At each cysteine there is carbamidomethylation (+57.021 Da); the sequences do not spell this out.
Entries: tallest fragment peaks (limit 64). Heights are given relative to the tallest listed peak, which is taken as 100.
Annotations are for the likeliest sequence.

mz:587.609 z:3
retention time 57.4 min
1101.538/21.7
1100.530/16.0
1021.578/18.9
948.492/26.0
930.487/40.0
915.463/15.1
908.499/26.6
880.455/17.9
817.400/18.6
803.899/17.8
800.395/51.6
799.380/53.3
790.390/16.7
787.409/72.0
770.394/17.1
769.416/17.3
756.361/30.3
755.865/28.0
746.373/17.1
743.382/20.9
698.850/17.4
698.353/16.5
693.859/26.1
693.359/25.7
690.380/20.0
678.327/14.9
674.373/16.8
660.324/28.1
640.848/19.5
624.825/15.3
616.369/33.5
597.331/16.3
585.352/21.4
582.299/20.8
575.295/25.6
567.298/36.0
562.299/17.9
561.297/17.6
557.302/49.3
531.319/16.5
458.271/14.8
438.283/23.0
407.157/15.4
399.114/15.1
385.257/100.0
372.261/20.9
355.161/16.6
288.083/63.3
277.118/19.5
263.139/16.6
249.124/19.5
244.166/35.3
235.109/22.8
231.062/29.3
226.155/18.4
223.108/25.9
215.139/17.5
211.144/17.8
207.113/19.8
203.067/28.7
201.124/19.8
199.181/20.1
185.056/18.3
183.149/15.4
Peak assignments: [(223.108, "a2"), (698.353, "y10^2"), (698.850, "y10^2 M+1"), (755.865, "y11^2"), (756.361, "y11^2 M+1"), (799.380, "y12^2")]
Best hit: YSDFEW[Dioxidation]LKNELER, 35%
Neutral mass: 1759.805 Da

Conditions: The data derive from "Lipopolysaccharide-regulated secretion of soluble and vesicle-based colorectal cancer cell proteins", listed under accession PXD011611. Origin (species): Homo sapiens. The proteins had been digested by trypsin. The spectra come from Q Exactive, and fragmentation was by HCD.